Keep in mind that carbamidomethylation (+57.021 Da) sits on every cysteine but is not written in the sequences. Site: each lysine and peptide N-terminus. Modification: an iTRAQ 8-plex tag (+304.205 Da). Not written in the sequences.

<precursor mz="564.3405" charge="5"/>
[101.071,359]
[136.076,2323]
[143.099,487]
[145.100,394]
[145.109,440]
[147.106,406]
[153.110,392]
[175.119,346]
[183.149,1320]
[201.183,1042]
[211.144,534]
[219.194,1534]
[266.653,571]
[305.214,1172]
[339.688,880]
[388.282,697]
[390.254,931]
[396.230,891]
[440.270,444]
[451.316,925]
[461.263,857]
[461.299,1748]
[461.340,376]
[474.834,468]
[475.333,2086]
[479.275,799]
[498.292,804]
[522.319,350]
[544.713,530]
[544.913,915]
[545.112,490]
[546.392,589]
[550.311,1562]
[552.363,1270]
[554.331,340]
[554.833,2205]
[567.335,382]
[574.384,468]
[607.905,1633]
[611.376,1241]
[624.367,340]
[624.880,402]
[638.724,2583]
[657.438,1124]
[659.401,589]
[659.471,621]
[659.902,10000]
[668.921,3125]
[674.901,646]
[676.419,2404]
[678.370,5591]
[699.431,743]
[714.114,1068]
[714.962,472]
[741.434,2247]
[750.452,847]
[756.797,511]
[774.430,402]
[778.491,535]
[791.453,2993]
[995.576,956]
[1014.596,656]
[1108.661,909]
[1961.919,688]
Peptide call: SSAQIIKYPIITDKATR
Confidence: 99%
Alternative assignments: nothing close
Calculated monoisotopic mass: 2816.6892 Da
Mass error: -8.2 ppm
Observed mass: 2816.666 Da
Fragment matches: 101.071 -> immonium Q | 136.076 -> immonium Y | 175.119 -> y1 | 183.149 -> internal-PI-CO | 211.144 -> internal-PI | 305.214 -> tag ion | 390.254 -> y4^2 | 440.270 -> y9^3 | 461.263 -> b2-H2O | 479.275 -> b2 | 498.292 -> y6^2 | 522.319 -> a3 | 546.392 -> internal-IK | 550.311 -> b3 | 554.833 -> y7^2 | 611.376 -> y8^2 | 638.724 -> y11^3 | 659.471 -> internal-IIK | 659.902 -> y9^2 | 668.921 -> b7^2 | 676.419 -> y12^3 | 678.370 -> b4 | 714.114 -> y13^3 | 741.434 -> y10^2 | 750.452 -> b8^2 | 756.797 -> y14^3 | 774.430 -> b5-NH3 | 791.453 -> b5 | 995.576 -> y6 | 1108.661 -> y7

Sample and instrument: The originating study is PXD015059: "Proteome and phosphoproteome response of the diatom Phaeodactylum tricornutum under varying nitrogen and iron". The biological source of the sample is Phaeodactylum tricornutum. Experimental condition: material: cells; fraction: fraction 2. What were the spectra measured on? LTQ Orbitrap Velos.